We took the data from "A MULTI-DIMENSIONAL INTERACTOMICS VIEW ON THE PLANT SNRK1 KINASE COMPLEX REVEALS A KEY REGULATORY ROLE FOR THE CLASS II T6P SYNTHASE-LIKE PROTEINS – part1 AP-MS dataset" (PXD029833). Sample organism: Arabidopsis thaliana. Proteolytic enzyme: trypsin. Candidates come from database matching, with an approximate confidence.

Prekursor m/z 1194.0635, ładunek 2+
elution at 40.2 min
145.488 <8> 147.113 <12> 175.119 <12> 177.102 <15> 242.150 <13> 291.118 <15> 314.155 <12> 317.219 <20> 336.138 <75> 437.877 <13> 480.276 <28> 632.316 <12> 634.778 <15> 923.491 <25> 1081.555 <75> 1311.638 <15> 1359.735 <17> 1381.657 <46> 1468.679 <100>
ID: GFMIQGGDISANDGTGGESIYGLK
Posterior probability: 0.90
Other candidates: none
PTMs: none; Calculated mass: 2386.1111 Da; Precursor error: +0.6 ppm; Share of listed intensity explained: 77%; Bonds covered: 8 of 23; Precursor neutral mass: 2386.112 Da
Fragment assignments: {"y1": 147.113, "a2": 177.102, "int(IQ)": 242.150, "y3": 317.219, "b3": 336.138, "y4": 480.276, "y9": 923.491, "y11": 1081.555, "y14": 1381.657, "y15": 1468.679}